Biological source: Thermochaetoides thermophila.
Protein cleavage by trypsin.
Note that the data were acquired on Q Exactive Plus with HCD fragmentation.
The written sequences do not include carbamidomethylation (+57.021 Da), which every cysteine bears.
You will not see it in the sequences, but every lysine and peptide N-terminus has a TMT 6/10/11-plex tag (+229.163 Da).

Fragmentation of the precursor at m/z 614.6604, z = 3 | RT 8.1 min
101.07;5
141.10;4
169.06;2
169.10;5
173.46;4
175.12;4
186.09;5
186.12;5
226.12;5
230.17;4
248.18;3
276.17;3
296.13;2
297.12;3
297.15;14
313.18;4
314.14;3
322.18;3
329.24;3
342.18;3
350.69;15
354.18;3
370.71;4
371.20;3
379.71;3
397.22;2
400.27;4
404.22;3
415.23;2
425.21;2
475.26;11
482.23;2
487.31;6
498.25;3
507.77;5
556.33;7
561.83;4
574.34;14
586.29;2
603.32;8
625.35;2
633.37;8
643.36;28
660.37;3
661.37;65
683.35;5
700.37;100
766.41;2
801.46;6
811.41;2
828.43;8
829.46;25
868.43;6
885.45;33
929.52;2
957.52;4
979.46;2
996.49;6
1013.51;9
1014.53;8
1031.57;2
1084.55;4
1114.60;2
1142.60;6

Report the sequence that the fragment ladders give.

Given a precursor m/z of 614.6604 and a charge of 3+, the neutral mass equals 1840.959 Da.

y series, C-terminal end first, starting from the mass of water plus a proton (19.018):
y1 175.12: +156.10 = R
y2 276.17: +101.05 = T
y3 404.22: +128.05 = Q
y4 475.26: +71.04 = A
y5 603.32: +128.06 = Q
y6 700.37: +97.05 = P
y7 828.43: +128.06 = Q
y8 885.45: +57.02 = G
y9 1013.51: +128.06 = Q
y10 1084.55: +71.04 = A
Going from the last y ion to the whole peptide (MH+): 757.42 = residues left unassigned

In the b series, reading runs from the N-terminus and begins at a proton (1.007):
b1 329.24: +328.23 = V with the terminal +229.16
b2 400.27: +71.03 = A
b3 487.31: +87.04 = S
b4 574.34: +87.03 = S
b5 661.37: +87.03 = S
b7 829.46: +168.09 = a mass that would fit A + P
b8 957.52: +128.06 = Q
b9 1014.53: +57.01 = G
b10 1142.60: +128.07 = Q

Between the cleavages of b 661.37 and y 1084.55, by the precursor mass: 97.05 = P

Answer: the peptide is VASSSPAQGQPQAQTR, with calculated mass 1840.959 Da.

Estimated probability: 0.99
Interpreted peaks:
101.07  immonium Q
141.10  int. PA-CO
169.10  int. PA
175.12  y1
186.09  int. QG
226.12  int. QP
230.17  whole tag
276.17  y2
297.15  int. PAQ
314.14  int. QGQ
329.24  b1
342.18  y6-NH3^2
350.69  y6^2
354.18  int. QPQ
400.27  b2
404.22  y3
425.21  int. QPQA
475.26  y4
482.23  int. PAQGQ
487.31  b3
498.25  y9-H2O^2
556.33  b4-H2O
574.34  b4
586.29  y5-NH3
603.32  y5
633.37  a5
643.36  b5-H2O
661.37  b5
683.35  y6-NH3
700.37  y6
801.46  a7
811.41  y7-NH3
828.43  y7
829.46  b7
868.43  y8-NH3
885.45  y8
929.52  a8
957.52  b8
996.49  y9-NH3
1013.51  y9
1014.53  b9
1084.55  y10
1114.60  a10
1142.60  b10